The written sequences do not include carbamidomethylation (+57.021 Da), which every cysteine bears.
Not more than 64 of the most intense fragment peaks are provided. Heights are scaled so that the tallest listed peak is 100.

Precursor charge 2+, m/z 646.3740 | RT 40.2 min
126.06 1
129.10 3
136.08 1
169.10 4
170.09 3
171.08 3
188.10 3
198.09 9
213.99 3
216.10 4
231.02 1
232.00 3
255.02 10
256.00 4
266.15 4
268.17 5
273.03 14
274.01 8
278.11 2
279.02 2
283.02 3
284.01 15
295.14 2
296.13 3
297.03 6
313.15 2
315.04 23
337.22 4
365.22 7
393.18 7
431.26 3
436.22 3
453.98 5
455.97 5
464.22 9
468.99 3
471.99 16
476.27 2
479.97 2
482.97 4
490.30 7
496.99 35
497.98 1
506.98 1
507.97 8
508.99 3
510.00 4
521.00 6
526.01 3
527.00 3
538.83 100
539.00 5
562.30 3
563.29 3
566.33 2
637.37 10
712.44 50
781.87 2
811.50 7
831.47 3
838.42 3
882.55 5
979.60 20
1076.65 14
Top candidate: QSPPAVPALGAGVK
Match confidence: probable
Modified residues: none; Monoisotopic mass: 1290.7296 Da; Cleavages seen: 6 of 13; Protein: Tumor protein p73 (TP73, O15350); Species: Homo sapiens; Observed mass: 1290.733 Da; Stretches of unproven order: Q1-S2, P7-L9, G10-K14
What each peak is: {"y12^2": 538.83, "y8": 712.44, "y11": 979.60, "y12": 1076.65, "precursor-H2O^2": 637.37, "b5-NH3": 464.22, "b2-H2O": 198.09, "y11^2": 490.30, "int. PPAV": 365.22, "b4-NH3": 393.18, "y9": 811.50, "y10": 882.55, "int. PAV": 268.17, "int. PA": 169.10, "int. PPA": 266.15, "b2": 216.10, "b3-NH3": 296.13, "a2": 188.10, "y5": 431.26, "y1-H2O": 129.10, "b6-NH3": 563.29, "b6-H2O": 562.30, "b3": 313.15, "b3-H2O": 295.14}

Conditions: Organism(s): Homo sapiens. Cleavage enzyme: trypsin. Fragmentation used: HCD.